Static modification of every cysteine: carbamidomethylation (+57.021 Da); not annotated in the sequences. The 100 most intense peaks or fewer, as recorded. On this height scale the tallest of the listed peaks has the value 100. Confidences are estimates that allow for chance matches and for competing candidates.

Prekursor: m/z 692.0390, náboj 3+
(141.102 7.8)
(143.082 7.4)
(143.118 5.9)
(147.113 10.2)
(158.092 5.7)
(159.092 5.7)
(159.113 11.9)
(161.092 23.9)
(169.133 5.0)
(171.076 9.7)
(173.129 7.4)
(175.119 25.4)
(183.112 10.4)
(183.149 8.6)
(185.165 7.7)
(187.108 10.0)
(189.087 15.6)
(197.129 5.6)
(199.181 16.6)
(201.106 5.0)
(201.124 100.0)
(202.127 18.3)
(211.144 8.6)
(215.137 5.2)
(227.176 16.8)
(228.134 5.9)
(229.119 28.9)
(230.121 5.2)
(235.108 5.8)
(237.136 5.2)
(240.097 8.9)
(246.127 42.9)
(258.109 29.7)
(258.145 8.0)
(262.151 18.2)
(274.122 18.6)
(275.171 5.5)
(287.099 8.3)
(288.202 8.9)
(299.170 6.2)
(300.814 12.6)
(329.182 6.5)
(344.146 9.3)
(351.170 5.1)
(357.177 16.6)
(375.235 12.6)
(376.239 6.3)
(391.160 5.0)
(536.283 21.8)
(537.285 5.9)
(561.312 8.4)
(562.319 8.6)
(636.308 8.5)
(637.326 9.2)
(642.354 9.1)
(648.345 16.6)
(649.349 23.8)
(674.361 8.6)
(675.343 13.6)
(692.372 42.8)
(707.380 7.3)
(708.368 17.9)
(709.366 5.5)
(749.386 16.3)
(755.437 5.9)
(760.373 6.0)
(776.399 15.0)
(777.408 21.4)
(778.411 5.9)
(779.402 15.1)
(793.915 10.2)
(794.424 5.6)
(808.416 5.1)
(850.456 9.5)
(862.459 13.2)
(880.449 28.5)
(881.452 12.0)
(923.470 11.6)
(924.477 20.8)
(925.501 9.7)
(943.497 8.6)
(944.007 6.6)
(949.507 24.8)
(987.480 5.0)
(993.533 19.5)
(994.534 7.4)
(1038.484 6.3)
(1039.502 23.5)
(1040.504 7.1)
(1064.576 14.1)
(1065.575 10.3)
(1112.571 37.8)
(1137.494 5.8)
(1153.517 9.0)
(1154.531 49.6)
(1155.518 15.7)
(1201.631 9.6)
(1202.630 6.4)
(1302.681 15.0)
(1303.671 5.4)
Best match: TSSVINAVTHALTAATPYTR
Posterior probability: 0.99
Elemental formula: C90H148N26O30 | Matched intensity: 30% | Species: Rattus norvegicus | Observed mass: 2073.095 Da | Termini: one end was not made by the enzyme
Explained peaks: 175.12 [y1] | 536.28 [y4] | 637.33 [y5] | 708.37 [y6] | 779.40 [y7] | 880.45 [y8] | 993.53 [y9] | 1064.58 [y10] | 1201.63 [y11] | 1302.68 [y12] | 793.92 [y15++] | 850.46 [y16++] | 943.50 [y18++] | 189.09 [b2] | 648.35 [b13++] | 158.09 [y1-NH3] | 171.08 [b2-H2O] | 258.11 [b3-H2O] | 357.18 [b4-H2O] | 675.34 [b14-NH3++] | 161.09 [a2] | 299.17 [int. INA] | 537.29 [y4 M+1] | 709.37 [y6 M+1] | 794.42 [y15++ M+1] | 881.45 [y8 M+1] | 944.01 [y18++ M+1] | 994.53 [y9 M+1] | 1065.58 [y10 M+1] | 1202.63 [y11 M+1]

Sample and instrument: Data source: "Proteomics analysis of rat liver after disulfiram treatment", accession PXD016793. Organism(s): Rattus norvegicus. The sample: strain: Sprague-Dawley; material: liver; treatment: disulfiram; dose: 100 mg/kg body weight; medium: standard diet; time: 12 weeks. Protease for the digest: trypsin. Mass spectrometer: Q Exactive. Fragmentation method: HCD.